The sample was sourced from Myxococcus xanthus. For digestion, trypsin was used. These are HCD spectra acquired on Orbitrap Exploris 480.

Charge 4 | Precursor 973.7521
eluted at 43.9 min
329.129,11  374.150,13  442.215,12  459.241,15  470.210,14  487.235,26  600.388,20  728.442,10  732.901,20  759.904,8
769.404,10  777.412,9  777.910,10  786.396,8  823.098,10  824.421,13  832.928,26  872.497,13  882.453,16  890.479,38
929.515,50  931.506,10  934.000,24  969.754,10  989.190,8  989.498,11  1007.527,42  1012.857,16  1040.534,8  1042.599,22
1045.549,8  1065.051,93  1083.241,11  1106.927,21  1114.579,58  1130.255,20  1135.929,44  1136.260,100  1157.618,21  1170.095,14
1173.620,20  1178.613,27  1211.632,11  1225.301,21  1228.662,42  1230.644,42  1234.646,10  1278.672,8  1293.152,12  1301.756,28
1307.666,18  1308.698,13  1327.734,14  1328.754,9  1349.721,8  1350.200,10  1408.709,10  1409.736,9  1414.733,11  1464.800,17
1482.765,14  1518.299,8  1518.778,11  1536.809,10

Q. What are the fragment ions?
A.
- y6, 600.39
- y7, 728.44
- y9, 872.50
- y10, 929.52
- y11, 1042.60
- y12, 1157.62
- y13, 1228.66
- y14, 1327.73
- y15, 1464.80
- y15++, 732.90
- y18++, 890.48
- y19++, 934.00
- y20++, 1007.53
- y21++, 1065.05
- y22++, 1114.58
- y23++, 1178.61
- y25++, 1293.15
- y26++, 1349.72
- y28++, 1482.77
- y29++, 1518.30
- y30+++, 1045.55
- y31+++, 1083.24
- y32+++, 1106.93
- y33+++, 1135.93
- y34+++, 1173.62
- y35+++, 1211.63
- y36+++, 1230.64
- b4, 374.15
- b5, 487.24
- b13, 1307.67
- b14, 1408.71
- b15, 1536.81
- b16++, 832.93
- b17++, 882.45
- b5-NH3, 470.21
- b15-H2O, 1518.78
- b15-H2O++, 759.90
- b16-NH3++, 824.42
- b22-H2O++, 1170.10
- a5, 459.24
- y33+++ isotope, 1136.26

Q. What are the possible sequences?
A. AMGNLSALVAHELTQQVDFSPFAHVADIGGSQGALLAR
P(correct): 99%
Other possibilities: none in contention

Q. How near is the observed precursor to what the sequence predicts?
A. That is an error of +1.4 ppm, since the calculated m/z is 973.7507.

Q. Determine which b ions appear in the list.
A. b4, b5, b13, b14, b15, b16 and b17.